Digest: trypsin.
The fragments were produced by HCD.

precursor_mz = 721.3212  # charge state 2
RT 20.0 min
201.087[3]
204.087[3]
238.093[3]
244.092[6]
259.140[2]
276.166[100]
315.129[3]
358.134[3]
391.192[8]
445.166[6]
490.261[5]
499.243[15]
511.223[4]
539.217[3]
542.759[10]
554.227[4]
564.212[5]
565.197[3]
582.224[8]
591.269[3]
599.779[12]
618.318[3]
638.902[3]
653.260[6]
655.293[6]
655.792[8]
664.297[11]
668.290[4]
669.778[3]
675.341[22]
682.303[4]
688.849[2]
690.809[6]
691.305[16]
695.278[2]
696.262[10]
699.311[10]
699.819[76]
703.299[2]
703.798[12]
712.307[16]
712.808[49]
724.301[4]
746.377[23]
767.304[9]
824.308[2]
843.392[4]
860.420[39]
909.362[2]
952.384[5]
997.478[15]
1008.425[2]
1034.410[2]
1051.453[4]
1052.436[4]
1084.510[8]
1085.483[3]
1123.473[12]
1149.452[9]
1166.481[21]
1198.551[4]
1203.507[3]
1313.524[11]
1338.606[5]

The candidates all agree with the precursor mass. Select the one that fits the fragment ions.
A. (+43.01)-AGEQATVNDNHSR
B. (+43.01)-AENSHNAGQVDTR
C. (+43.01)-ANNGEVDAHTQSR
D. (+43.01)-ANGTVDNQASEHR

Candidate B. Looking at matched b and y ions, we get 1 for A, 23 for B, 2 for C and 1 for D.

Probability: 99%
Assigned peaks: b2 (244.092), y2-NH3 (259.140), y2 (276.166), b3 (358.134), y3 (391.192), b4 (445.166), y4 (490.261), y9++ (499.243), y10++ (542.759), a5 (554.227), b5-H2O (564.212), b5-NH3 (565.197), b5 (582.224), y11-NH3++ (591.269), y11++ (599.779), y5 (618.318), y12-H2O++ (655.293), y12-NH3++ (655.792), y12++ (664.297), y6 (675.341), b6 (696.262), prec-NH3++ (712.808), y7 (746.377), b7 (767.304), y8-NH3 (843.392), y8 (860.420), b9 (952.384), y9 (997.478), b10 (1051.453), y10 (1084.510), b11-NH3 (1149.452), b11 (1166.481), y11 (1198.551)